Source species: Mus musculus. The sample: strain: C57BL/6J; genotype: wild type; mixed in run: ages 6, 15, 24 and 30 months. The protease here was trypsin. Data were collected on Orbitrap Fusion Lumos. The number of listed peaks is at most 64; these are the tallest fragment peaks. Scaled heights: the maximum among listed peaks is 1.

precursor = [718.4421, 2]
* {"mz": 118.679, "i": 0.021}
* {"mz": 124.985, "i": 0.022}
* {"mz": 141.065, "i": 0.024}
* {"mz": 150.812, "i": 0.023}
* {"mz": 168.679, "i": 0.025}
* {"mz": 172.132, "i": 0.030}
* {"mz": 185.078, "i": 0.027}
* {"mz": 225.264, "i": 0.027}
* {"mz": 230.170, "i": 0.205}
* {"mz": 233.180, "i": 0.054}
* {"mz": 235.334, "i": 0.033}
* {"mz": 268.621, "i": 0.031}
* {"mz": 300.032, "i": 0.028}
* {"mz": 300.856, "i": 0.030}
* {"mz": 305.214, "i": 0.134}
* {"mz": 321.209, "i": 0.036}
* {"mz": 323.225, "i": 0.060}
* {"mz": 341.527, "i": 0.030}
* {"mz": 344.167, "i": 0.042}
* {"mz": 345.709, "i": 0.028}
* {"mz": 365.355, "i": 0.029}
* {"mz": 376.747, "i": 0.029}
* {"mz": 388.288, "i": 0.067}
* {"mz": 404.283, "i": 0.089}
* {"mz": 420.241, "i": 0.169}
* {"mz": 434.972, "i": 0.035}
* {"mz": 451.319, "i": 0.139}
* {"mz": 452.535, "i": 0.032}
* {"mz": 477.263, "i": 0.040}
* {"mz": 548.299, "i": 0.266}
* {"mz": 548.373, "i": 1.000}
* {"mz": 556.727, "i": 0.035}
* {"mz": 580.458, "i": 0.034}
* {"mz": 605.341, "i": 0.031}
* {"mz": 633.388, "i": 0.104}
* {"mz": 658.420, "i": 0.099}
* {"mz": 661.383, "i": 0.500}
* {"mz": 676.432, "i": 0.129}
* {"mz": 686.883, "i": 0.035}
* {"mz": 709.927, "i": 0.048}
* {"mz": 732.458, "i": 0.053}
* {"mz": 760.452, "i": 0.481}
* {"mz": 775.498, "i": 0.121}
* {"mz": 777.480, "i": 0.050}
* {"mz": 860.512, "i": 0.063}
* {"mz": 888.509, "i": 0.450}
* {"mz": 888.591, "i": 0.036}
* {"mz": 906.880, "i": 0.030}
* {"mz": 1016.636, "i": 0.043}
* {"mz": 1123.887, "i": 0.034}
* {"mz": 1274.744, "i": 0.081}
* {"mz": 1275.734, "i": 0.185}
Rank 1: [+304.2071]-DGALVQPK[+304.2071]
Match confidence: very high, 99%
Mods: a TMTpro tag on the N-terminus and a TMTpro tag on K8; Precursor error: +0.3 ppm; Share of listed intensity explained: 71%; Bonds covered: 7 of 7; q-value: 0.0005; Protein match: Ryanodine receptor 1 (Ryr1, E9PZQ0); Species: Mus musculus; Observed mass: 1434.870 Da; Order not shown by the fragments: none
Fragment matches: 305.21: tag ion; 420.24: b1; 451.32: y1; 477.26: b2; 548.30: b3; 548.37: y2; 633.39: a4; 658.42: y3-H2O; 661.38: b4; 676.43: y3; 709.93: prec-NH3++; 732.46: a5; 760.45: b5; 775.50: y4; 860.51: a6; 888.51: b6; 888.59: y5; 1016.64: y7